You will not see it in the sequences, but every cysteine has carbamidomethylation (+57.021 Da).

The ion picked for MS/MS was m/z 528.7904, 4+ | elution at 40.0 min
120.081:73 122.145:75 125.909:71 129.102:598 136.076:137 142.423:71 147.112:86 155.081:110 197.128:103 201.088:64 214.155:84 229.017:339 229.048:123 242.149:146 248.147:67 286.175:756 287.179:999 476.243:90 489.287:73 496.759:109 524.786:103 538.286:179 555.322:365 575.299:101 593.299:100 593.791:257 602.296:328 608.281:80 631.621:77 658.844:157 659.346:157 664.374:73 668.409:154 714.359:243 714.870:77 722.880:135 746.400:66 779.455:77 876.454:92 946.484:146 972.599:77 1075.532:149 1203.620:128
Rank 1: KQLQGIQIQEAETRDQVK - fairly high
PTMs: none | Formula: C89H154N28O31 | Monoisotopic mass: 2111.1335 Da | Matched intensity: 41% | Backbone bonds with an ion: 7 of 17 | Taxon: Homo sapiens | Observed mass: 2111.132 Da
Matched peaks: y1 = 147.112, y8 = 946.484, y9 = 1075.532, y10 = 1203.620, y10++ = 602.296, y11++ = 658.844, y12++ = 722.880, b5 = 555.322, b6 = 668.409, y1-H2O = 129.102, y10-H2O++ = 593.299, y10-NH3++ = 593.791, y12-NH3++ = 714.359, b7-NH3 = 779.455, y11++ 13C = 659.346

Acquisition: Derived from Homo sapiens. Sample details: material: frontal cortex; clinical group: Alzheimer's disease. Proteolysis: Lys-N. Note that the data were acquired on Orbitrap Eclipse with HCD fragmentation.